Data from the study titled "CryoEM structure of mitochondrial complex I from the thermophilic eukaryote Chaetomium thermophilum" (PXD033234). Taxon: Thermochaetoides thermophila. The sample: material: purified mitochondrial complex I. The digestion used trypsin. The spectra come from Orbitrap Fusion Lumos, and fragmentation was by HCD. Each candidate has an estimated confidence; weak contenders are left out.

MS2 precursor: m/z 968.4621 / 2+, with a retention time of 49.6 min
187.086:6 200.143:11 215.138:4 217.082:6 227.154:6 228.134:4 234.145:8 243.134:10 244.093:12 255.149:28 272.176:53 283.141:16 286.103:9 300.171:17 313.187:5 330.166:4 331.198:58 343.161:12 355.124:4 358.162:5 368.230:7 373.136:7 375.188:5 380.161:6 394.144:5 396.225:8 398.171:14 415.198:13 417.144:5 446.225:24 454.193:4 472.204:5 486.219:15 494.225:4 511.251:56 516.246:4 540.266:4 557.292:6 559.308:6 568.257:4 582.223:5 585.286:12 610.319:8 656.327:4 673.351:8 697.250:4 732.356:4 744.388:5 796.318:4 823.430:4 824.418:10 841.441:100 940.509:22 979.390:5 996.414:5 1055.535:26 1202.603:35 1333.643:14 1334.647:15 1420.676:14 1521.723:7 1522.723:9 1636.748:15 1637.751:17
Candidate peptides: {"WLDTSMFDVPANIDPSK": "99%"}
Modified residues: none
Calculated monoisotopic mass: 1934.9084 Da
Precursor error: +0.6 ppm
Intensity explained: 73%
Cleavages seen: 14 of 16
Protein match: Uncharacterized protein (CTHT_0023960, G0S537)
Location: 195-211
Species: Chaetomium thermophilum
Order taken from the database: W1-L2, S16-K17
What each peak is:
234.145,y2
331.198,y3
446.225,y4
559.308,y5
673.351,y6
744.388,y7
841.441,y8
940.509,y9
1055.535,y10
1202.603,y11
1333.643,y12
1420.676,y13
1521.723,y14
1636.748,y15
300.171,b2
415.198,b3
516.246,b4
996.414,b8
313.187,y3-H2O
656.327,y6-NH3
823.430,y8-H2O
824.418,y8-NH3
272.176,a2
217.082,int DT
228.134,int NI
283.141,int PAN
330.166,int LDT
343.161,int NID
394.144,int MFD
396.225,int PANI
511.251,int PANID
1334.647,y12 M+1
1522.723,y14 M+1
1637.751,y15 M+1